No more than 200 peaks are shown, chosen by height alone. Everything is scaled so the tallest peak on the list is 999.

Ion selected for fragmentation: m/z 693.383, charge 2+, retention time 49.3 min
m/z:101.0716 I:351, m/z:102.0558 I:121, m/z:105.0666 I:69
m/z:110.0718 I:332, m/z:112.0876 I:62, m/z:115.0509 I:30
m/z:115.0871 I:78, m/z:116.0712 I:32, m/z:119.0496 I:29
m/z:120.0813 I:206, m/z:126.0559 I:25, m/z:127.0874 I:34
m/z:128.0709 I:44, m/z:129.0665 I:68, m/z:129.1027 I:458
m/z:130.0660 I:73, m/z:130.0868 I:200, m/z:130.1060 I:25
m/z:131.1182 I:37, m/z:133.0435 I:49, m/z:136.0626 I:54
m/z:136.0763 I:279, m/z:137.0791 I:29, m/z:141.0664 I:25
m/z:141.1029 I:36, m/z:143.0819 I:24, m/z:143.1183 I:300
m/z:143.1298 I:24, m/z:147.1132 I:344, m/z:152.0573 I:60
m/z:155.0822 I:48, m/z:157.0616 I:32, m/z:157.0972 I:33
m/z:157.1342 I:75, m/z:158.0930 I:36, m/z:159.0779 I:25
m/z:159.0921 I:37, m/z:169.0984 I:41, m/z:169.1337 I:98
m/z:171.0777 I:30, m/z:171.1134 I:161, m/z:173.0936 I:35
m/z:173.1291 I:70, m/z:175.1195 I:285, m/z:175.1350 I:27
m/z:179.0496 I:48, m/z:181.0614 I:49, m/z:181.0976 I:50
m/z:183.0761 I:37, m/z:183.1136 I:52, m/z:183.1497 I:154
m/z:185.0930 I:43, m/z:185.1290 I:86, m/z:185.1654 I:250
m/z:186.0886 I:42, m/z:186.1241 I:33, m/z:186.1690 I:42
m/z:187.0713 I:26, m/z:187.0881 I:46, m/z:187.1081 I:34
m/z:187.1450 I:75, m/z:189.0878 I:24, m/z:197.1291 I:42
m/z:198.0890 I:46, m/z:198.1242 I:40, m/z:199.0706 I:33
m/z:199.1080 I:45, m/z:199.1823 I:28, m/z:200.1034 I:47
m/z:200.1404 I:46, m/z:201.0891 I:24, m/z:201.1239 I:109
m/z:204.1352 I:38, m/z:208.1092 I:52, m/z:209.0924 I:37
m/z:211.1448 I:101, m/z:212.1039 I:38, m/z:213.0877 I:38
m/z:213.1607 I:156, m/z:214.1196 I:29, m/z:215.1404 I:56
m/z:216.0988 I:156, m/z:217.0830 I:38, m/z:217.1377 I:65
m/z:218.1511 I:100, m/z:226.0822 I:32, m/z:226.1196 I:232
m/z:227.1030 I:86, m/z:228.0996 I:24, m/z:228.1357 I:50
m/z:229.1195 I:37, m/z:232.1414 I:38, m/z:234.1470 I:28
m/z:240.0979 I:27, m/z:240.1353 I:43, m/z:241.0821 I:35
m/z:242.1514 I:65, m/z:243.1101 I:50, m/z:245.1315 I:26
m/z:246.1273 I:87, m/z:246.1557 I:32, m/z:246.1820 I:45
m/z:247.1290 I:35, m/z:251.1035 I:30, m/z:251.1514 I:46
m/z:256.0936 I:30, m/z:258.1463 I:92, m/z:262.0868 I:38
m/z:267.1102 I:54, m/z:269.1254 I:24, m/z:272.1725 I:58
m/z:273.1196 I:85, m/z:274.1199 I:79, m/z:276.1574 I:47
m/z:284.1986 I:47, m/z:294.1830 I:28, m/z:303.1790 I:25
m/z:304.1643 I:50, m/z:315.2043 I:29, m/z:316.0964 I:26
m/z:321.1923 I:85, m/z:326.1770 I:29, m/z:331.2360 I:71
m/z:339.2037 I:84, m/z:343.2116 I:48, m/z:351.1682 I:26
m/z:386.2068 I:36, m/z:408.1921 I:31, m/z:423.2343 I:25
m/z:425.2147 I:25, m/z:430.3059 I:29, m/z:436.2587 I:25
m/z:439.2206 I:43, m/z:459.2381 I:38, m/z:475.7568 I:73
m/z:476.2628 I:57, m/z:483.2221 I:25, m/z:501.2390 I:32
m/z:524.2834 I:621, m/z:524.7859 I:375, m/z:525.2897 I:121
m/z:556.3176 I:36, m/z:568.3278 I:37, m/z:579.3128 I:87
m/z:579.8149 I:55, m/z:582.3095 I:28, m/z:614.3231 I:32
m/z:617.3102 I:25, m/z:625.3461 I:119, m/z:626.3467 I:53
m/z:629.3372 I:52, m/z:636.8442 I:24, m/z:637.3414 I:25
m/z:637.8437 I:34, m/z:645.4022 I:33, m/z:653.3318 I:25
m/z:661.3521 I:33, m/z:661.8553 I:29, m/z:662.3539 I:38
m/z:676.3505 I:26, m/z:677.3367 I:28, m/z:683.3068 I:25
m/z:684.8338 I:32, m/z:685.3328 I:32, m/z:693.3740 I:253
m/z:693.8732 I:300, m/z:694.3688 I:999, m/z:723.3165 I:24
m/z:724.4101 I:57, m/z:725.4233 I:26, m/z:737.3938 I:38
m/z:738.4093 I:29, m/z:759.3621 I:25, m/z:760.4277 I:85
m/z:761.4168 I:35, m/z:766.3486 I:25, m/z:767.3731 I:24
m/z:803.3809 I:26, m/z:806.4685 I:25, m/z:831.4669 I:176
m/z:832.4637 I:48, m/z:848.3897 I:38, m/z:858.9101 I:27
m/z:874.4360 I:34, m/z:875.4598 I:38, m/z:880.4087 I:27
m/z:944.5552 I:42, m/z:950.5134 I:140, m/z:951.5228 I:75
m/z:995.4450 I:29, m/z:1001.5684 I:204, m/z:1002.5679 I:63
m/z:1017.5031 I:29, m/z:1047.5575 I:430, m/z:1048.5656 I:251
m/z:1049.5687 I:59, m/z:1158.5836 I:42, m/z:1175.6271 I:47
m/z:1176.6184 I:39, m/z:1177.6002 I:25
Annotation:
y1 175.1195
y2 246.1557
y3 343.2116
y5 568.3278
y6 625.3461
y7 724.4101
y9 950.5134
y9(2+) 475.7568
y10 1047.5575
y10(2+) 524.2834
y11 1175.6271
y12(2+) 636.8442
b2 211.1448
b3 339.2037
b4 436.2587
b6 662.3539
b7 761.4168
y1-NH3 158.0930
y3-NH3 326.1770
y11-NH3 1158.5836
y11-H2O(2+) 579.3128
b3-H2O 321.1923
a2 183.1497
Q immonium 101.0716
E immonium 102.0558
R-NH3 immonium 112.0876
y9(2+) isotope 476.2628
y10(2+) isotope 524.7859
y10(2+) 2nd isotope 525.2897
y11-H2O(2+) isotope 579.8149
y6 isotope 626.3467
y12(2+) isotope 637.3414
y12(2+) 2nd isotope 637.8437
y9 isotope 951.5228
y10 isotope 1048.5656
y10 2nd isotope 1049.5687
Peptide matches:
1. LPQPPEVGPQPAR | very strong
Intensity explained: 28%; Bonds covered: 10 of 12; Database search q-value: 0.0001; Protein's organism: Homo sapiens; Neutral mass: 1384.751 Da; Order not fixed by the main ion series: P5-E6, P9-Q10

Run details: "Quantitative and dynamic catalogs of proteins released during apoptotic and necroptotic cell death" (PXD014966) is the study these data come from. Sample source (organism): Homo sapiens. The sample: treatment: vehicle (DMSO); time: 7 h; method: label-free. The protease used was trypsin. The fragments were produced by HCD.